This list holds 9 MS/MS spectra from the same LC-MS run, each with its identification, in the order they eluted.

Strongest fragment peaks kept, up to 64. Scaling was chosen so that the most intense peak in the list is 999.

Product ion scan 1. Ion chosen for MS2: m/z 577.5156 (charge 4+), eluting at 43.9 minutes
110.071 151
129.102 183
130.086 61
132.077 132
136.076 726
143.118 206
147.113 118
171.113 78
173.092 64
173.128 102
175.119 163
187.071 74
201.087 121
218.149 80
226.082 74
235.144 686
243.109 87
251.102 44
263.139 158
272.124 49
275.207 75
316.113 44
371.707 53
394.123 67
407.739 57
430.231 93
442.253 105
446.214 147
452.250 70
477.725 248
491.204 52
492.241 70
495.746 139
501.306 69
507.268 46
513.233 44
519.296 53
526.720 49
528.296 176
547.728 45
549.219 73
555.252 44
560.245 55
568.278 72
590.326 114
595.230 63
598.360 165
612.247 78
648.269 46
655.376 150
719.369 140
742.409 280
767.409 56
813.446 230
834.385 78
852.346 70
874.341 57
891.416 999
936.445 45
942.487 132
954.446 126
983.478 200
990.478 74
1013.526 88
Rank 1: NQEAGHEAAGEEAAEASGPPEKK, probability 99%
PTMs: none
Elemental formula: C94H147N29O39
Calculated mass: 2306.0411 Da
Intensity explained: 26%
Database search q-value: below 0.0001
From protein: Cell growth-regulating nucleolar protein (Lyar, Q08288)
Protein's organism: Mus musculus
Stretches of unproven order: N1-Q2, E3-E11, P20-E21
Marked peaks: 110.071 imm. H | 129.102 y1-H2O+ | 130.086 y1-NH3+ | 147.113 y1+ | 226.082 b2-NH3+ | 243.109 b2+ | 272.124 internal EAA | 275.207 y2+ | 316.113 internal GEE | 371.707 y7++ | 452.250 internal PPEK | 501.306 y4+ | 507.268 y10++ | 547.728 b11++ | 598.360 y5+ | 612.247 b12++ | 655.376 y6+ | 742.409 y7+ | 813.446 y8+ | 942.487 y9+ | 1013.526 y10+

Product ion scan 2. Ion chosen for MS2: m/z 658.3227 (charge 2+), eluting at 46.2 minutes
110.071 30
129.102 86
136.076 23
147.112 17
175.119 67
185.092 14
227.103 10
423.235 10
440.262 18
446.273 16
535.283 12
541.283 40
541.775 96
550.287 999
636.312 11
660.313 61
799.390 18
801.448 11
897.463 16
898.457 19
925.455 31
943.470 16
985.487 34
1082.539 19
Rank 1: TDPSVRPMQER, probability 90%
PTMs: none
Elemental formula: C53H90N18O19S
Calculated mass: 1314.6350 Da
Intensity explained: 84%
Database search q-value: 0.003
From protein: OCIA domain-containing protein 1 (Ociad1, Q9CRD0)
Protein's organism: Mus musculus
Stretches of unproven order: T1-D2, P3-R6, P7-E10
Marked peaks: 175.119 y1+ | 185.092 internal PS | 440.262 internal PSVR | 541.283 y9-H2O++ | 541.775 y9-NH3++ | 550.287 y9++ | 660.313 y5+ | 799.390 y6-NH3+ | 897.463 y7-H2O+ | 898.457 y7-NH3+ | 985.487 y8-NH3+ | 1082.539 y9-NH3+

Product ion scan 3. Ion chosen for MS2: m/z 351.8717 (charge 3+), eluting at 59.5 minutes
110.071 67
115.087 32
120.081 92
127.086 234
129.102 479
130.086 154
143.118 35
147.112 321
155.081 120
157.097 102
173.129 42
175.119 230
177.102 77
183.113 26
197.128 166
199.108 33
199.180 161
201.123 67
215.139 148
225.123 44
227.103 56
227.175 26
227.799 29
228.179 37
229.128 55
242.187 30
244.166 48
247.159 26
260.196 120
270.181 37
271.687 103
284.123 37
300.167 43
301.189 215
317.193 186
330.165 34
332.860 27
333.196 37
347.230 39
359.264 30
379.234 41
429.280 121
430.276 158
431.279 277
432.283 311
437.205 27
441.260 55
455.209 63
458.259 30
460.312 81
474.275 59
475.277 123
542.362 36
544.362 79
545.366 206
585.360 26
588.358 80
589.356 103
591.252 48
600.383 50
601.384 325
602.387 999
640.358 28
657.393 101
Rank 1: GPELDLKGPK, probability 90%
PTMs: none
Elemental formula: C47H80N12O15
Calculated mass: 1052.5866 Da
Intensity explained: 29%
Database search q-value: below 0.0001
From protein: AHNAK nucleoprotein (Ahnak, E9Q616)
Protein's organism: Mus musculus
Stretches of unproven order: none
Marked peaks: 127.086 a2+ | 129.102 y1-H2O+ | 130.086 y1-NH3+ | 147.112 y1+ | 155.081 b2+ | 244.166 y2+ | 271.687 y5++ | 284.123 b3+ | 301.189 y3+ | 332.860 y9+++ | 429.280 y4+ | 441.260 y8-H2O++ | 542.362 y5+ | 640.358 y6-NH3+ | 657.393 y6+

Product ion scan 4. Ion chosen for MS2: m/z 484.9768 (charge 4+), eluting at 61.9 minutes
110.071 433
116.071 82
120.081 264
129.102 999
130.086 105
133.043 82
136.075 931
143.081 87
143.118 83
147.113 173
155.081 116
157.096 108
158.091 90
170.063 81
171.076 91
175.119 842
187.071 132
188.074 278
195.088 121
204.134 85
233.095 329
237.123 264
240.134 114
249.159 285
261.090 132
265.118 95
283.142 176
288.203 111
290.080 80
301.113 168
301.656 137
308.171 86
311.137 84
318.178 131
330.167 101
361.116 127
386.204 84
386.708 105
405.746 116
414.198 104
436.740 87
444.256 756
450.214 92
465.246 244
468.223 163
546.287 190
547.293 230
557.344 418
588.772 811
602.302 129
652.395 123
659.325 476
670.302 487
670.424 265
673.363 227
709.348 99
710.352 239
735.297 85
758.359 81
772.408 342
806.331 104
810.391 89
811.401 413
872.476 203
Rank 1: MESTEKC[+57.0215]EAVIGHFNGK, probability 99%
PTMs: carbamidomethylation on C7
Elemental formula: C81H129N23O28S2
Calculated mass: 1935.8819 Da
Intensity explained: 31%
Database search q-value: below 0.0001
From protein: RNA-binding motif, single-stranded-interacting protein 1 (Rbms1, Q91W59)
Protein's organism: Mus musculus
Stretches of unproven order: M1-E2, S3-V10
Marked peaks: 110.071 imm. H | 120.081 imm. F | 129.102 y1-H2O+ | 130.086 y1-NH3+ | 133.043 imm. C(cam) | 147.113 y1+ | 204.134 y2+ | 233.095 a2+ | 261.090 b2+ | 301.656 y5++ | 308.171 internal IGH | 318.178 y3+ | 330.167 y6++ | 361.116 internal C[+57.0215]EA | 386.708 y7++ | 465.246 y4+ | 602.302 y5+ | 659.325 y6+ | 772.408 y7+

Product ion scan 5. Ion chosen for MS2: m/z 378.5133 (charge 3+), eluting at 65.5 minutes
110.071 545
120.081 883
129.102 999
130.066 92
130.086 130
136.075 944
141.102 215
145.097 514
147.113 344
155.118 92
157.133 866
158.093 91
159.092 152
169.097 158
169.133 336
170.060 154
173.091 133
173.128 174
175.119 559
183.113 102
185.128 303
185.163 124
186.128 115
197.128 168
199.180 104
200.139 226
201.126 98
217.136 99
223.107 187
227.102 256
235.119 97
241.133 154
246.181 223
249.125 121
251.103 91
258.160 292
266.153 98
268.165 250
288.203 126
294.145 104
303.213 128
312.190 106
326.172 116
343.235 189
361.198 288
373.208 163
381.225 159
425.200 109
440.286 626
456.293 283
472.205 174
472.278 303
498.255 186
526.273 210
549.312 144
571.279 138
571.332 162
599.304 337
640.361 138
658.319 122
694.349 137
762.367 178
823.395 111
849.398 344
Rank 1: YFEDFEKR, probability 98%
PTMs: none
Elemental formula: C53H72N12O16
Calculated mass: 1132.5189 Da
Intensity explained: 18%
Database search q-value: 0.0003
From protein: DNA polymerase beta (Polb, Q8K409)
Protein's organism: Mus musculus
Stretches of unproven order: Y1-F2, D4-E6
Marked peaks: 120.081 imm. F | 136.075 imm. Y | 158.093 y1-NH3+ | 175.119 y1+ | 303.213 y2+ | 694.349 y5+ | 823.395 y6+

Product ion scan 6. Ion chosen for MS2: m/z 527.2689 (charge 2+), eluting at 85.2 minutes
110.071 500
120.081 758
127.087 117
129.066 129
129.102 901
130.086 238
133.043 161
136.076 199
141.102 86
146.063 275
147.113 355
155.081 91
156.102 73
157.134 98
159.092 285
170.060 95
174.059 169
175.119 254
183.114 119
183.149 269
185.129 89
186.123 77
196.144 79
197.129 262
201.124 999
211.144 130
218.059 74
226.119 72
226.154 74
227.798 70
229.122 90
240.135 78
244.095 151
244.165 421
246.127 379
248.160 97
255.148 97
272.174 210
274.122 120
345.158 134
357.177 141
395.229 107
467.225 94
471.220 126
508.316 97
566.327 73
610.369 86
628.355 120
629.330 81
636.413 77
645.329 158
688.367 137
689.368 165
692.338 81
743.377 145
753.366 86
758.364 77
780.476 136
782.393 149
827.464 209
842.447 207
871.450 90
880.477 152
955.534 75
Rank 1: [+42.0106]-MDEKLFTK, probability 99%
PTMs: acetylation on the N-terminus
Elemental formula: C47H76N10O15S
Calculated mass: 1052.5212 Da
Intensity explained: 27%
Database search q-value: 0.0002
From protein: Serine/threonine-protein phosphatase 2A catalytic subunit alpha isoform (Ppp2ca, P63330)
Protein's organism: Mus musculus
Stretches of unproven order: D2-E3
Marked peaks: 120.081 imm. F | 129.102 y1-H2O+ | 130.086 y1-NH3+ | 146.063 a1+ | 147.113 y1+ | 174.059 b1+ | 248.160 y2+ | 395.229 y3+ | 508.316 y4+ | 636.413 y5+ | 880.477 y7+

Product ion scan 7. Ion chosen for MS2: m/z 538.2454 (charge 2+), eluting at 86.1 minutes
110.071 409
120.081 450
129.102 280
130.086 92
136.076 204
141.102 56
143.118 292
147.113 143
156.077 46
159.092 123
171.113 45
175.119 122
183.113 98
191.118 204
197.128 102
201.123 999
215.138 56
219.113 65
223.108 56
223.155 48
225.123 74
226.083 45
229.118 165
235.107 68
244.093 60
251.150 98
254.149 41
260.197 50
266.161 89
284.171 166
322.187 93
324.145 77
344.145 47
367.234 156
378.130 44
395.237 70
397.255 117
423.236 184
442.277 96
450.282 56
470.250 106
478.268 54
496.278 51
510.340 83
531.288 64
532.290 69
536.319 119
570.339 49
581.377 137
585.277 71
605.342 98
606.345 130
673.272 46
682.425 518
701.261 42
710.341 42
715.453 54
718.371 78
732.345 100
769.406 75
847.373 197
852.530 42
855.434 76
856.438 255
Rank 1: DLDFDWHK, probability 99%
PTMs: none
Elemental formula: C50H66N12O15
Calculated mass: 1074.4771 Da
Intensity explained: 42%
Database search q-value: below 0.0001
From protein: Dystonin (Dst, Q91ZU6)
Protein's organism: Mus musculus
Stretches of unproven order: D1-L2
Marked peaks: 110.071 imm. H | 120.081 imm. F | 129.102 y1-H2O+ | 130.086 y1-NH3+ | 147.113 y1+ | 159.092 imm. W | 201.123 a2+ | 229.118 b2+ | 266.161 y2-H2O+ | 284.171 y2+ | 344.145 b3+ | 378.130 internal DFD | 470.250 y3+ | 585.277 y4+ | 732.345 y5+ | 847.373 y6+

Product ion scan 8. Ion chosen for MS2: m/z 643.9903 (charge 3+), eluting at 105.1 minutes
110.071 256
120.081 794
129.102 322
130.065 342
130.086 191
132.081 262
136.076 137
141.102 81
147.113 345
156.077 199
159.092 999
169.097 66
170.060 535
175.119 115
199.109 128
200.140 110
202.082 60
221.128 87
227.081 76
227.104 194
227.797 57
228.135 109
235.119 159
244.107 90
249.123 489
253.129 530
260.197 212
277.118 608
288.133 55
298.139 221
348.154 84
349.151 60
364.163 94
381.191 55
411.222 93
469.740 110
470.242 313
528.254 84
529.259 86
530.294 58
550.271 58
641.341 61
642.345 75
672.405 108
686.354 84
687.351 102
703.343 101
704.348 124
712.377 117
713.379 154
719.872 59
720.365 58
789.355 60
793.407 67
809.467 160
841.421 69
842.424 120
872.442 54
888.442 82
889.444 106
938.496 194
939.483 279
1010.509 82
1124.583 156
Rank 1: WGTFSNLWEHNQAVIK, probability 99%
PTMs: none
Elemental formula: C90H128N24O24
Calculated mass: 1928.9533 Da
Intensity explained: 36%
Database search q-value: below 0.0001
From protein: Endothelin-converting enzyme 1 (Ece1, Q4PZA2)
Protein's organism: Mus musculus
Stretches of unproven order: S5-L7, N11-V14
Marked peaks: 110.071 imm. H | 120.081 imm. F | 129.102 y1-H2O+ | 130.086 y1-NH3+ | 147.113 y1+ | 159.092 imm. W | 244.107 b2+ | 260.197 y2+ | 349.151 internal FSN | 672.405 y6+ | 719.872 y12++ | 789.355 b7-NH3+ | 793.407 y13++ | 809.467 y7+ | 872.442 y15++ | 938.496 y8+ | 1124.583 y9+

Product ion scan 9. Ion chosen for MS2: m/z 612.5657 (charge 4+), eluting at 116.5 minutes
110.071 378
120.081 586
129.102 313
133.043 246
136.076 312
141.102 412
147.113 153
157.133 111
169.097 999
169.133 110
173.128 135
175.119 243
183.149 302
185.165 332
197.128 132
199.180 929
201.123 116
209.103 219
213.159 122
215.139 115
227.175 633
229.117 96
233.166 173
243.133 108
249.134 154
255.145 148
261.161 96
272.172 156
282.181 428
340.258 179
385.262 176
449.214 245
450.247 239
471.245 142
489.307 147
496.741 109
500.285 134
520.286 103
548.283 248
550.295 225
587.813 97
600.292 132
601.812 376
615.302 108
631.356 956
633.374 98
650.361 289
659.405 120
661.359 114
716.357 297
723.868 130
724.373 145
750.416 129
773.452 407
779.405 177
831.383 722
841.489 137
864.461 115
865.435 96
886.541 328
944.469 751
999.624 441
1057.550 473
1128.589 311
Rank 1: HAMFLPSAHPIPFC[+57.0215]PIPVYPR, probability 90%
PTMs: carbamidomethylation on C14
Elemental formula: C117H171N29O25S2
Calculated mass: 2446.2442 Da
Intensity explained: 25%
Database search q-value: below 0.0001
From protein: F-box only protein 7 (Fbxo7, Q3U7U3)
Protein's organism: Mus musculus
Stretches of unproven order: H1-A2, M3-L5, P6-H9, P10-I11, P12-F13, P15-I16, P17-Y19
Marked peaks: 110.071 imm. H | 120.081 imm. F | 133.043 imm. C(cam) | 136.076 imm. Y | 175.119 y1+ | 209.103 b2+ | 255.145 y2-NH3+ | 272.172 y2+ | 496.741 b9++ | 600.292 b5+ | 601.812 b11++ | 631.356 y5+ | 723.868 b13++ | 724.373 b13++ iso1 | 841.489 y7+

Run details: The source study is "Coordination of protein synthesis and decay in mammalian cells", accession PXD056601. Sample species: Mus musculus. The enzyme used for digestion was trypsin. Fragmentation was carried out by HCD, with Orbitrap Exploris 480 as the instrument.